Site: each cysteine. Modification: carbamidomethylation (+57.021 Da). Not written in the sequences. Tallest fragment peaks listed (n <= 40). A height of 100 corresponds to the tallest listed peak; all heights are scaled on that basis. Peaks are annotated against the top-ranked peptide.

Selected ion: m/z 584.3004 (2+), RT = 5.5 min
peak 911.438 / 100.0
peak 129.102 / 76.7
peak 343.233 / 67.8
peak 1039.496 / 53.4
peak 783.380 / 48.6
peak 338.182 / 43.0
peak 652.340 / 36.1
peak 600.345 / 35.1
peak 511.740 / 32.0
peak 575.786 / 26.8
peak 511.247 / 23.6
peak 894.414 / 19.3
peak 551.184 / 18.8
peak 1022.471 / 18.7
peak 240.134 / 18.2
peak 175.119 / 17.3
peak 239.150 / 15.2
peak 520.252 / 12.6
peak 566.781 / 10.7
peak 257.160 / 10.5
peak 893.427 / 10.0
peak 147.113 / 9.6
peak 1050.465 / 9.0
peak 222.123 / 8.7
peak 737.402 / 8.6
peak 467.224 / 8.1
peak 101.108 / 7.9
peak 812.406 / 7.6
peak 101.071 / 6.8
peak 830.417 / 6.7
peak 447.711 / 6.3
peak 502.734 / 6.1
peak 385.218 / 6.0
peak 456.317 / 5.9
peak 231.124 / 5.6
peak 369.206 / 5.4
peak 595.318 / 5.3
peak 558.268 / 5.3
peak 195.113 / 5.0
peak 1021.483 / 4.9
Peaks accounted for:
101.07	Q immonium
101.11	a(1)
175.12	y(1)
239.15	b(2)-H2O
240.13	b(2)-NH3
257.16	b(2)
338.18	y(2)
385.22	b(3)
447.71	y(7)-NH3++
467.22	y(3)
511.25	y(8)-H2O++
511.74	y(8)-NH3++
520.25	y(8)++
575.79	parent-NH3++
595.32	y(4)
652.34	y(5)
783.38	y(6)
812.41	b(7)-H2O
830.42	b(7)
893.43	y(7)-H2O
894.41	y(7)-NH3
911.44	y(7)
1021.48	y(8)-H2O
1022.47	y(8)-NH3
1039.50	y(8)
Ranking:
- KQQMGKEYR | 99%
Mods: none; Theoretical neutral mass: 1166.5866 Da; Matched intensity: 66%; Bond coverage: 8 of 8; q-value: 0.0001; Protein: 14-3-3 protein beta/alpha (YWHAB, P31946); Protein positions: 77-85; Organism: Homo sapiens; Stretches of unproven order: none

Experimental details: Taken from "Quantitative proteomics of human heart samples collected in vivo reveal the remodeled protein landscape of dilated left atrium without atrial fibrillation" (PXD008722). The sample was taken from Homo sapiens. The sample: material: right atrium biopsy; clinical group: mitral valve regurgitation; fraction: 9. The protein sample was treated with trypsin for digestion. For these measurements the instrument was Q Exactive and fragmentation was done by HCD.